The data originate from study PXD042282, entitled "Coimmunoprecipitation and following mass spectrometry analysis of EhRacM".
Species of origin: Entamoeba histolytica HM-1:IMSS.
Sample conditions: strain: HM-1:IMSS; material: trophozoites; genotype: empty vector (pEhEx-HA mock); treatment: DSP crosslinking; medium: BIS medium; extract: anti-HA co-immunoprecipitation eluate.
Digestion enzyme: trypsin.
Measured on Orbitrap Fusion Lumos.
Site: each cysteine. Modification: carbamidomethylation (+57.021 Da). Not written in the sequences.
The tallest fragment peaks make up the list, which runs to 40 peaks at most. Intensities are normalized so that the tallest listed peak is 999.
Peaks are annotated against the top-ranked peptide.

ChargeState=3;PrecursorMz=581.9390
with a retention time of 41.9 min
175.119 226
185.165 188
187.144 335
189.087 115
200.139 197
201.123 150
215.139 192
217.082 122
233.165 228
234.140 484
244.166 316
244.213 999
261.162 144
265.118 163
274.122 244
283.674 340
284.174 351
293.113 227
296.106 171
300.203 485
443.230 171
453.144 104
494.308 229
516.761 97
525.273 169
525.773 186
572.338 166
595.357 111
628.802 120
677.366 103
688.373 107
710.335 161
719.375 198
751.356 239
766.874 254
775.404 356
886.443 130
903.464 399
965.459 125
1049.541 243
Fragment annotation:
  274.122 b2
  284.174 y2
  494.308 y4
  516.761 y9-NH3^2
  525.273 y9^2
  525.773 y9^2 isotope
  595.357 y5
  1049.541 y9
Best candidate: ICYEEPNQDTPLHK (confidence 90%)
Intensity explained: 17% | Bonds covered: 5 of 13 | Source protein: Uncharacterized protein (EHI_182570, C4LV38) | Protein positions: 521-534 | Species: Entamoeba histolytica | Order not fixed by the main ion series: I1-C2, Y3-E5, P6-D9, P11-L12, H13-K14